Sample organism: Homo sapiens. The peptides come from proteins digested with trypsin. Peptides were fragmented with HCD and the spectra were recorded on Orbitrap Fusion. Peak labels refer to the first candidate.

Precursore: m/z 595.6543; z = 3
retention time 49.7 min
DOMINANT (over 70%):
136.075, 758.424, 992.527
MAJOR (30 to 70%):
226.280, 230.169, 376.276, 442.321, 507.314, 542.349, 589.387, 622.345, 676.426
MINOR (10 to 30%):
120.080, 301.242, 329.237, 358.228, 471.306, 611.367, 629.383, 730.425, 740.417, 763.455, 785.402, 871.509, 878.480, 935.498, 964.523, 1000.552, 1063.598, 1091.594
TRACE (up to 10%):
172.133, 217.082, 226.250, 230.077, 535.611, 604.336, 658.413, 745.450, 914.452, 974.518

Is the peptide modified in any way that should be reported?
Affirmative: a TMT 6/10/11-plex tag on the N-terminus and a TMT 6/10/11-plex tag on K11.

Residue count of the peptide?
Residues: 11.

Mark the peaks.
m/z 376.276: y1
m/z 507.314: y2
m/z 622.345: y3
m/z 785.402: y4
m/z 914.452: y5
m/z 358.228: b1
m/z 542.349: b3
m/z 629.383: b4
m/z 758.424: b5
m/z 871.509: b6
m/z 1000.552: b7
m/z 604.336: y3-H2O
m/z 611.367: b4-H2O
m/z 740.417: b5-H2O
m/z 730.425: a5
m/z 217.082: internal SE
m/z 136.075: Imm-Y
m/z 230.169: whole tag

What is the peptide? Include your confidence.
(tmt)-QLASELEYDMK(tmt) - very strong

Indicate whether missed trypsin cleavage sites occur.
Zero.

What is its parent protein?
Condensin-2 complex subunit D3 (NCAPD3, P42695), residues 1247 to 1257.

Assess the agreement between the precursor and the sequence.
Compared with the calculated m/z (595.6550), the error amounts to -1.2 ppm.